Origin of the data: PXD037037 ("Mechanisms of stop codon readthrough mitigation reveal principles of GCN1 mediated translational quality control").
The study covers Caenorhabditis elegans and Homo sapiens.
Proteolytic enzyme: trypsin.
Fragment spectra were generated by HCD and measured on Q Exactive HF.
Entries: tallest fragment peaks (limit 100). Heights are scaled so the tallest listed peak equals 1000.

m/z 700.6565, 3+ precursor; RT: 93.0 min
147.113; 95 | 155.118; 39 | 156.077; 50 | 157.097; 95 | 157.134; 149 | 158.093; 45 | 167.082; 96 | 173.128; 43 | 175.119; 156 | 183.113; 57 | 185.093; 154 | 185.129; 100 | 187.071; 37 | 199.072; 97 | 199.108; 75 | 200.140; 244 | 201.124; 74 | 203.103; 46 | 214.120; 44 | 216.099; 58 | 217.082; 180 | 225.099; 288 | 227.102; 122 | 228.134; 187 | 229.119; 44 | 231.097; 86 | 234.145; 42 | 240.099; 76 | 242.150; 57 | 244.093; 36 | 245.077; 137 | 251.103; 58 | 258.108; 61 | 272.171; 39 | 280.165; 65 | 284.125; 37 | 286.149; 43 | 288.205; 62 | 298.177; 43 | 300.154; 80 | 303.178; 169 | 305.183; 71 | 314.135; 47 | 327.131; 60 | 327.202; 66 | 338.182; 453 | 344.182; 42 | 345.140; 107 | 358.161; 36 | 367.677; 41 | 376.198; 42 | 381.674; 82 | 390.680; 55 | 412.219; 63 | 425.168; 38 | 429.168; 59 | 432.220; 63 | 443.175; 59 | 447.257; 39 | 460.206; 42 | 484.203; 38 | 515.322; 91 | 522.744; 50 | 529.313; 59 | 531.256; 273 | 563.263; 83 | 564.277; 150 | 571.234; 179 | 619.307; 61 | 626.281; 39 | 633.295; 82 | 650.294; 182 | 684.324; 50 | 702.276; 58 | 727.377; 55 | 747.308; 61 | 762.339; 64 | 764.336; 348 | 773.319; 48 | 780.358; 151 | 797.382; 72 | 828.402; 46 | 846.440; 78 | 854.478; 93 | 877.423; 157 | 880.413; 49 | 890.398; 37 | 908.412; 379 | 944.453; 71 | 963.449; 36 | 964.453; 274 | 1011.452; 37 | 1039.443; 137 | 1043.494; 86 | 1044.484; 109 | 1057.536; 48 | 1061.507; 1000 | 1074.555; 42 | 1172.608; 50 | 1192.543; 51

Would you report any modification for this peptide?
No, none to report.

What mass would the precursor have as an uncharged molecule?
The m/z less the proton mass (1.00728), all multiplied by 3, is 2098.948 Da.

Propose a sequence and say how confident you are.
- SHLPESEQMPSLNSMEQR | high, 99%

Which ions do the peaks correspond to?
m/z 157.097: int(PS-CO)
m/z 158.093: y1-NH3+
m/z 167.082: int(PS-H2O)
m/z 173.128: int(SL-CO)
m/z 175.119: y1+
m/z 183.113: int(SL-H2O)
m/z 185.093: int(PS)
m/z 199.072: int(ES-H2O)
m/z 199.108: int(PE-CO)
m/z 200.140: int(LN-CO)
m/z 201.124: int(SL)
m/z 217.082: int(ES)
m/z 225.099: b2+
m/z 227.102: int(PE)
m/z 228.134: int(LN)
m/z 240.099: int(EQ-H2O)
m/z 258.108: int(EQ)
m/z 280.165: int(PSL-H2O)
m/z 286.149: y2-NH3+
m/z 298.177: int(PSL)
m/z 303.178: y2+
m/z 314.135: int(PES)
m/z 327.131: int(SEQ-H2O)
m/z 338.182: b3+
m/z 345.140: int(SEQ)
m/z 381.674: b7-H2O++
m/z 390.680: b7++
m/z 412.219: int(PSLN)
m/z 432.220: y3+
m/z 443.175: int(PESE)
m/z 522.744: y9-NH3++
m/z 531.256: y9++
m/z 563.263: y4+
m/z 564.277: b5+
m/z 571.234: int(PESEQ)
m/z 633.295: b6-H2O+
m/z 650.294: y5+
m/z 702.276: int(PESEQM)
m/z 747.308: y6-NH3+
m/z 762.339: b7-H2O+
m/z 764.336: y6+
m/z 780.358: b7+
m/z 877.423: y7+
m/z 880.413: a8+
m/z 890.398: b8-H2O+
m/z 908.412: b8+
m/z 964.453: y8+
m/z 1011.452: a9+
m/z 1039.443: b9+
m/z 1043.494: y9-H2O+
m/z 1044.484: y9-NH3+
m/z 1061.507: y9+
m/z 1192.543: y10+

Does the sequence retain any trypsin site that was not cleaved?
Zero missed sites.